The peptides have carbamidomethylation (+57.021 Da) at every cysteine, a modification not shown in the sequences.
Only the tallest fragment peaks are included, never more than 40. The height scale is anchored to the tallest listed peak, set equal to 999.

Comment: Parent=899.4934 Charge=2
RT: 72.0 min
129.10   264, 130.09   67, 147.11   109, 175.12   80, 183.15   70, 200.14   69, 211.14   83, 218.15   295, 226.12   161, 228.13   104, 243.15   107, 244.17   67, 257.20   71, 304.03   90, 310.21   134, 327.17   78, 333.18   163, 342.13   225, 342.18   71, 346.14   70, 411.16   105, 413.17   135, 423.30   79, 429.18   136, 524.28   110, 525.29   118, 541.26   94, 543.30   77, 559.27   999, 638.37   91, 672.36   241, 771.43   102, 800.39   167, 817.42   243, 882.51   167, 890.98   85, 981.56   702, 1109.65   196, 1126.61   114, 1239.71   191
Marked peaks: 147.11: y(1), 218.15: y(2), 333.18: y(3), 559.27: y(5), 672.36: y(6), 771.43: y(7), 981.56: y(9), 1109.65: y(10), 346.14: b(3), 817.42: b(7), 1239.71: b(11), 129.10: y(1)-H2O, 130.09: y(1)-NH3, 200.14: y(2)-H2O, 541.26: y(5)-H2O, 429.18: b(4)-H2O, 800.39: b(7)-NH3, 890.98: parent-NH3^2+, 183.15: internal PI-CO, 211.14: internal PI, 243.15: internal NK, 257.20: internal KK, 310.21: internal PIV, 342.13: internal PED, 413.17: internal PEDA, 423.30: internal PIVL
Proposed peptide: (pyro)-QFSTNKKPIVLPEDAK [0.99]
Molecular formula: C82H132N20O25
Calculated mass: 1796.9672 Da
Mass error: +2.8 ppm
Share of listed intensity explained: 78%
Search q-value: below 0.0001
Neutral mass: 1796.972 Da
Order taken from the database: Q1-S3, T4-K6, P8-I9, P12-E13

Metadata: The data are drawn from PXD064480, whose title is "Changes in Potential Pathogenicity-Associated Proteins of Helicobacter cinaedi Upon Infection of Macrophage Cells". The biological material was derived from Helicobacter cinaedi CCUG 18818 = ATCC BAA-847. Recorded for this sample: strain: ATCC BAA-847. For digestion, trypsin was used. The mass spectrometer used for acquisition was Q Exactive HF.